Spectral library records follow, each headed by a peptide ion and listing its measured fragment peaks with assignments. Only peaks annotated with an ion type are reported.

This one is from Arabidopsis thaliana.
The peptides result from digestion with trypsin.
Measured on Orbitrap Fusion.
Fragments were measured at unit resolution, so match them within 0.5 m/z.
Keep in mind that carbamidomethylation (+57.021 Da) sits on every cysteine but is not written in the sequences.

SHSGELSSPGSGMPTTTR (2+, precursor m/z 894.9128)
175.06	41	y(1)
197.11	128	a(2)
208.08	195	b(2)-NH3
225.11	999	b(2)
276.05	74	y(2)
294.10	110	b(3)-H2O
312.04	280	b(3)
369.31	34	b(4)
470.16	68	a(5)
480.32	32	b(5)-H2O
498.14	332	b(5)
575.34	258	y(5)
576.29	74	y(5) isotope
583.22	57	a(6)
593.26	86	b(6)-H2O
611.21	328	b(6)
612.09	78	b(6) isotope
680.24	93	b(7)-H2O
698.23	96	b(7)
763.37	142	y(7)
767.21	181	b(8)-H2O
785.43	133	b(8)
786.31	74	b(8) isotope
886.38	304	p-H2O++
987.55	43	y(10)-NH3
1004.47	694	y(10)
1005.53	537	y(10) isotope
1008.47	41	b(11)-H2O
1091.53	374	y(11)
1092.55	243	y(11) isotope
1178.59	494	y(12)
1179.57	394	y(12) isotope
1186.55	33	a(13)
1214.50	82	b(13)
1291.70	308	y(13)
1292.65	242	y(13) isotope
1420.65	55	y(14)
1421.55	48	y(14) isotope
1477.78	186	y(15)
1547.66	82	y(16)-NH3
1548.84	52	y(16)-NH3 isotope
1564.73	349	y(16)
ID confidence: 99%

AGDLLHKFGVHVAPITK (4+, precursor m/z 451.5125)
147.15	876	y(1)
230.12	270	y(2)-H2O or y(4)++
244.15	999	b(3)
248.14	696	y(2)
357.09	308	b(4) or y(10)+++
383.28	348	y(7)++
433.15	459	y(8)++
458.20	529	y(4)
529.44	371	y(5)
588.35	382	b(11)++
598.90	399	y(11)++
628.38	608	y(6)
637.96	788	b(12)++
667.36	828	y(12)++
722.39	153	b(14)++
765.43	183	y(7)
921.41	135	y(9) or b(9)-H2O
1068.69	246	y(10)
1196.80	94	y(11)
1274.76	180	b(12)
ID confidence: 99%

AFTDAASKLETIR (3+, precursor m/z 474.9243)
175.13	636	y(1)
191.15	999	a(2)
201.10	331	b(2)-H2O
219.01	265	b(2)
288.13	488	y(2)
389.31	223	y(3)
459.47	269	y(8)++
494.77	255	y(9)++
518.25	313	y(4)
552.27	337	y(10)++
602.84	363	y(11)++
631.43	776	y(5)
759.49	162	y(6)
760.39	96	y(6) isotope
828.48	78	y(7)-H2O
846.45	318	y(7)
847.40	124	y(7) isotope
917.46	241	y(8)
971.58	77	y(9)-NH3
988.52	119	y(9)
1103.71	109	y(10)
ID confidence: 99%

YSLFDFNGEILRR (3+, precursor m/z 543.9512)
136.09	999	imm. Y
175.08	201	y(1)
223.11	328	a(2)
233.04	120	b(2)-H2O
251.04	155	b(2)
346.14	93	b(3)-H2O
427.25	39	y(3)-NH3
429.18	60	y(7)++
502.83	552	y(8)++
560.28	443	y(9)++
633.83	802	y(10)++
690.36	664	y(11)++
733.81	750	y(12)++
857.57	20	y(7)
1004.58	21	y(8)
ID confidence: 99%

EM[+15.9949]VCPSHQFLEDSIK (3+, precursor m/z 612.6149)
147.22	86	y(1)
231.87	78	y(4)++
243.06	136	y(2)-NH3
259.01	762	b(2)-H2O
277.04	273	b(2)
330.24	274	y(3)-NH3
347.15	219	y(3)
358.08	332	b(3)-H2O
359.11	111	b(3)-H2O isotope
444.22	76	y(4)-H2O
558.67	478	y(9)++
602.37	202	y(10)++
650.85	999	y(11)++
704.35	213	y(6)
731.28	659	y(12)++
851.50	296	y(7)
852.39	171	y(7) isotope
979.59	294	y(8)
1116.54	95	y(9)
1117.46	50	y(9) isotope
1203.58	61	y(10)
1300.70	103	y(11)
ID confidence: 99%

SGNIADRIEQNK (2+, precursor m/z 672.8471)
127.05	45	b(2)-H2O
129.08	756	y(1)-H2O
144.93	179	b(2)
147.14	345	y(1)
231.02	48	a(3)
243.21	90	y(2)-H2O
244.11	181	y(2)-NH3
259.07	641	b(3)
261.17	349	y(2)
344.16	242	a(4)
371.23	127	y(3)-H2O
372.19	277	b(4)
389.18	174	y(3)
426.33	62	b(5)-NH3
443.17	87	b(5)
518.29	155	y(4)
558.23	206	b(6)
664.27	532	p-H2O++
714.31	197	b(7)
715.35	59	b(7) isotope
787.51	241	y(6)
810.31	52	b(8)-NH3
827.42	195	b(8)
885.48	121	y(7)-NH3
902.51	228	y(7)
938.54	115	b(9)-H2O
939.39	165	b(9)-NH3
956.50	999	b(9)
957.46	653	b(9) isotope
973.49	777	y(8)
974.44	347	y(8) isotope
1084.52	530	b(10)
1085.52	220	b(10) isotope
1183.60	76	y(10)-NH3
1198.55	335	b(11)
ID confidence: 99%